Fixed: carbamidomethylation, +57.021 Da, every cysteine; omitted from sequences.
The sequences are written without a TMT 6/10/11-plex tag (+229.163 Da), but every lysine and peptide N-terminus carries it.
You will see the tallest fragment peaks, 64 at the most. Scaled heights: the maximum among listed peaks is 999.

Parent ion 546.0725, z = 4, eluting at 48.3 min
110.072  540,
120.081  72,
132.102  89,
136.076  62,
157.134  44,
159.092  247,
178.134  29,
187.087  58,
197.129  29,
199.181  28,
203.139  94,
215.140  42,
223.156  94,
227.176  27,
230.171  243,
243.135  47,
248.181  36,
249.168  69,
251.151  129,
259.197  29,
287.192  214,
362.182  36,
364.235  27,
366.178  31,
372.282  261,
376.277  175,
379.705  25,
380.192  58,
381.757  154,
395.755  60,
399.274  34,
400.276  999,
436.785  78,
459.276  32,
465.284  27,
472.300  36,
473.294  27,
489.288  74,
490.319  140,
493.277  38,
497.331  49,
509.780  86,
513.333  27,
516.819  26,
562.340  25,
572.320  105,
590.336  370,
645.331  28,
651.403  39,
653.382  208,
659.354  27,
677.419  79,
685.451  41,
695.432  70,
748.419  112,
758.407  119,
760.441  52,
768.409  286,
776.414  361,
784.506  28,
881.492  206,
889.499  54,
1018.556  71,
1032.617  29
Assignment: GLPPTLLELHLDYNK
Chance of being right: 99%
Next best: none found
Share of listed intensity explained: 62%
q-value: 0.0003
Source protein: Asporin (ASPN, Q9BXN1)
Organism: Homo sapiens
Measured neutral mass: 2180.261 Da
Fragment annotation: y1 +K 376.277 | y2 +N 490.319 | y3 +Y 653.382 | y4 +D 768.409 | y5 +L 881.492 | y6 +H 1018.556 | y6++ 509.780 | b1 +G 287.192 | b2 +L 400.276 | b3 +P 497.331 | b5 +PT 695.432 | y2-NH3 473.294 | b5-H2O 677.419 | a1 259.197 | a2 372.282 | TL-H2O internal 197.129 | LL-CO internal 199.181 | TL internal 215.140 | LH-CO internal 223.156 | LL internal 227.176 | LE internal 243.135 | LH internal 251.151 | ELH-H2O internal 362.182 | LHL internal 364.235 | HLD internal 366.178 | ELH internal 380.192 | LELH internal 493.277 | immonium H 110.072 | immonium Y 136.076 | tag ion 230.171

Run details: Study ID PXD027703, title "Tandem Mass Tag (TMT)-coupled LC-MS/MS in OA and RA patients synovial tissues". Organism of origin: Homo sapiens. Conditions of this sample: run type: fraction series; material: synovial tissue; mixed groups: rheumatoid arthritis pools and osteoarthritis pools; extract: high pH reversed-phase peptide fraction. Enzymatic digestion was performed using trypsin. Recorded with HCD fragmentation (instrument: Q Exactive).